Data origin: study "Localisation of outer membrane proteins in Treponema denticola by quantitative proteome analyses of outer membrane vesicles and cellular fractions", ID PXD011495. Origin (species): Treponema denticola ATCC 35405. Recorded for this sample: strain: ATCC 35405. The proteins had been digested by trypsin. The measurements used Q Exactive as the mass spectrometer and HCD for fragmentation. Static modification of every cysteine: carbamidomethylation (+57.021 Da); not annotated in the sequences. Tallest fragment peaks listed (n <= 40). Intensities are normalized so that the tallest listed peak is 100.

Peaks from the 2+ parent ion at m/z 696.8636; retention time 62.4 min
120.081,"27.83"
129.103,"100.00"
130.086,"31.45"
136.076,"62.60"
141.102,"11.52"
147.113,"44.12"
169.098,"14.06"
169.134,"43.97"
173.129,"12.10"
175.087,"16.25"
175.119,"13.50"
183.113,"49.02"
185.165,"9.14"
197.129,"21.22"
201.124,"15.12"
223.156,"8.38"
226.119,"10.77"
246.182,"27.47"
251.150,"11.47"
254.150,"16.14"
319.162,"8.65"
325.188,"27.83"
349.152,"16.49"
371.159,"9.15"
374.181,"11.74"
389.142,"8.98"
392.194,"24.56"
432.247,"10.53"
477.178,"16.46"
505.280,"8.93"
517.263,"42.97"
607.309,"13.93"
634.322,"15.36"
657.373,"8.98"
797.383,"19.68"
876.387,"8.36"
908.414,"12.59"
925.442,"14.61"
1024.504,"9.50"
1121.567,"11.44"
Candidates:
1) ISAPVQYW[+15.9949]ADVK (prob. 0.90)
PTMs: oxidation on W8
Elemental formula: C65H97N15O19
Calculated monoisotopic mass: 1391.7085 Da
Mass error: +3.0 ppm
Bonds covered: 9 of 11
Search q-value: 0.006
From protein: Galactose/glucose-binding lipoprotein (mglB, Q73KK1)
Organism: Treponema denticola
Precursor neutral mass: 1391.713 Da
Order not fixed by the main ion series: I1-S2, A9-D10
What each peak is: y1 = 147.11, y2 = 246.18, y4 = 432.25, y5 = 634.32, y6 = 797.38, y7 = 925.44, y8 = 1024.50, y9 = 1121.57, b2 = 201.12, y1-H2O = 129.10, y1-NH3 = 130.09, y7-NH3 = 908.41, b2-H2O = 183.11, b3-H2O = 254.15, a2 = 173.13, internal-AP-CO = 141.10, internal-AP = 169.10, internal-PV-CO = 169.13, internal-PV = 197.13, internal-PVQ = 325.19, Y immonium = 136.08